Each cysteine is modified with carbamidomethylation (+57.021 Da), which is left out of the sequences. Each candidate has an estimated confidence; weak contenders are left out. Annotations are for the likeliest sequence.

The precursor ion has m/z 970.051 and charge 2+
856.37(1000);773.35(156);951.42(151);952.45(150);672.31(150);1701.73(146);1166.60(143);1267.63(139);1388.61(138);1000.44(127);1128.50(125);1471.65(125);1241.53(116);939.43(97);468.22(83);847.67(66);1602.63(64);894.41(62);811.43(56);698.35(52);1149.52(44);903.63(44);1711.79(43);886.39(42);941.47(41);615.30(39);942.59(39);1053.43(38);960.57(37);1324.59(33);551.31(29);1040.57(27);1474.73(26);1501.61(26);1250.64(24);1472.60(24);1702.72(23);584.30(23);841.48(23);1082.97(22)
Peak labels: y4 at 468.22; y5 at 615.30; y6 at 672.31; y7 at 773.35; y8 at 886.39; y9 at 1000.44; y10 at 1128.50; y11 at 1241.53; y12 at 1388.61; y13 at 1501.61; y15 at 1711.79; y15++ at 856.37; b5 at 551.31; b6 at 698.35; b7 at 811.43; b8 at 939.43; b9 at 1053.43; b10 at 1166.60; b11 at 1267.63; b12 at 1324.59; b13 at 1471.65; b14 at 1602.63; b15 at 1701.73; b10-NH3 at 1149.52; b11-NH3 at 1250.64; b13 iso1 at 1472.60; b15 iso1 at 1702.72
Interpretation: NIPLLFLQNITGFMVGR[+6.0201], 99%
Modifications: a heavy SILAC label on R17
Share of listed intensity explained: 81%
Backbone bonds with an ion: 13 of 16
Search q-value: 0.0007
Measured neutral mass: 1938.087 Da

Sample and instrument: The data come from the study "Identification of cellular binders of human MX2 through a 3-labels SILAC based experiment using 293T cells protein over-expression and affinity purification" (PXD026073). The analysed material came from Homo sapiens. Proteins were cut into peptides with trypsin. Instrument = LTQ Orbitrap Velos. Fragments were measured at unit resolution, so match them within 0.5 m/z.